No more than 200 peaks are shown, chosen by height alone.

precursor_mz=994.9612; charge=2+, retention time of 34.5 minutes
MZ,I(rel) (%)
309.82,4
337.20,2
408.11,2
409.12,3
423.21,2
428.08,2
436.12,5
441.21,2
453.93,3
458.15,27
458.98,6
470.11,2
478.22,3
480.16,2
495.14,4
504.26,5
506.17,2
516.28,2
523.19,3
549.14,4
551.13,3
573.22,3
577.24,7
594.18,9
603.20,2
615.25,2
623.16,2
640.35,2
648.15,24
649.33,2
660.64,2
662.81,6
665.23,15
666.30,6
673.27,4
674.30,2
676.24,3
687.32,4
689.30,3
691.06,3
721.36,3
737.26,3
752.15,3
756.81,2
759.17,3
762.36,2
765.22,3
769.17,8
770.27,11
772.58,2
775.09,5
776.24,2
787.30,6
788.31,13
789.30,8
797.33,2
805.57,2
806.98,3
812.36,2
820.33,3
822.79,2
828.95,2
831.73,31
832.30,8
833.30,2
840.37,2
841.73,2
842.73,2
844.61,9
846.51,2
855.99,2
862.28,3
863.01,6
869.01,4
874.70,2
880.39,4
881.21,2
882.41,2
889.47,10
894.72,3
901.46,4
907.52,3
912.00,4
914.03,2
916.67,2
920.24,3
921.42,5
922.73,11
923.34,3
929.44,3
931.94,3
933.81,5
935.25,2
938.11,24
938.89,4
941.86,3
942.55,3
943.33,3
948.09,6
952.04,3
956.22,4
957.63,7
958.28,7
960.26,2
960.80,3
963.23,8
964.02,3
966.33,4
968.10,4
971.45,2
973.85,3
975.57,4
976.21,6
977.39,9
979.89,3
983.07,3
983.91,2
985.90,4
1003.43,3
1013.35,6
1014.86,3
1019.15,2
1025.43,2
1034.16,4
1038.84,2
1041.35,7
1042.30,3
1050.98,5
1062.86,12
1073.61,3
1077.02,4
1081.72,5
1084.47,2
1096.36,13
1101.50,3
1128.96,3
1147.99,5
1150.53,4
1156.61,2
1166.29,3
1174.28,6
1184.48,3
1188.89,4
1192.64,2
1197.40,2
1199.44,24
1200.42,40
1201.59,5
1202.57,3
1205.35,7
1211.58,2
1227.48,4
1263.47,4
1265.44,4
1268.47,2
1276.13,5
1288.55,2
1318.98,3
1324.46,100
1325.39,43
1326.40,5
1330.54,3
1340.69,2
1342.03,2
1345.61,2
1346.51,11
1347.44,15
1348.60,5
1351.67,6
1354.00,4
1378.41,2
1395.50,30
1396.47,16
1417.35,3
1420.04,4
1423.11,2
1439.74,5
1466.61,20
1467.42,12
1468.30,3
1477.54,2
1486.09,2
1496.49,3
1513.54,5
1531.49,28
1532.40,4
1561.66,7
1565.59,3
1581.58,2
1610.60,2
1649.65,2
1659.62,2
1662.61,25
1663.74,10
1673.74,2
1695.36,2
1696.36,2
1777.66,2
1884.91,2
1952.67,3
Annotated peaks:
458.15: y4
573.22: y5
1041.35: y9
1227.48: y10
1324.46: y11
1395.50: y12
1466.61: y13
1565.59: y14
1662.61: y15
831.73: y15^2+
1777.66: y16
889.47: y16^2+
938.11: y17^2+
523.19: b5
594.18: b6
665.23: b7
1531.49: b14
506.17: b5-NH3
577.24: b6-NH3
648.15: b7-NH3
1197.40: b11-NH3
1513.54: b14-H2O
1610.60: b15-H2O
495.14: a5
458.98: y4 13C
649.33: b7-NH3 13C
666.30: b7 13C
1042.30: y9 13C
1325.39: y11 13C
1396.47: y12 13C
1467.42: y13 13C
1532.40: b14 13C
1663.74: y15 13C
Best match: NPDPVAAPWCYTTDPSVR [99%]
Modified residues: none | Calculated mass: 1987.9098 Da | Mass error: -1.0 ppm | Source protein: Apolipoprotein(a) (LPA, P08519) | Location: 991-1008 | Measured neutral mass: 1987.908 Da

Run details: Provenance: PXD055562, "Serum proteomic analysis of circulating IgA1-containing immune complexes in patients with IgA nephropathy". Derived from Homo sapiens. The digestion used trypsin. Mass spectrometer: LTQ Orbitrap Velos. The fragment scans are low resolution (about ±0.5 m/z).